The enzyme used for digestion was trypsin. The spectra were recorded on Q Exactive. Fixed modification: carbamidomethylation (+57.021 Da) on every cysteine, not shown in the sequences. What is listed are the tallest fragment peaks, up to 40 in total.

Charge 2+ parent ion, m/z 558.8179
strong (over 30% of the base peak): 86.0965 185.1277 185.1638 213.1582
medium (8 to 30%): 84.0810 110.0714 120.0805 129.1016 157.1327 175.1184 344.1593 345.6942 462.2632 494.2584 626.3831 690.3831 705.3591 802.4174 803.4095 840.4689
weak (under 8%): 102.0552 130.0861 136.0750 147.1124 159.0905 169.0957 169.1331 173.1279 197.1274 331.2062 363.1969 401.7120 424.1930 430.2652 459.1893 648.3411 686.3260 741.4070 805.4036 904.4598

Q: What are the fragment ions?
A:
86.0965	immonium L/I
185.1638	a2
213.1582	b2
690.3831	y6
626.3831	y6-64
344.1593	int(PVM[Oxidation])
129.1016	y1-18
84.0810	immonium K-17
494.2584	y4
345.6942	y6^2
147.1124	y1
904.4598	y8
197.1274	int(PV)
805.4036	y7
430.2652	y4-64
459.1893	int(DPVM[Oxidation])
169.1331	int(PV-28)
130.0861	y1-17
741.4070	y7-64

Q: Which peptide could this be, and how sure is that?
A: LVVDPVM[Oxidation]ISK 99%
Probably co-isolated: ALEPGWVTSR/2 at m/z 558.29, with y1 175.1184, b2 185.1277, y3 363.1969, y4 462.2632, y5 648.3411, y6 705.3591, y7 802.4174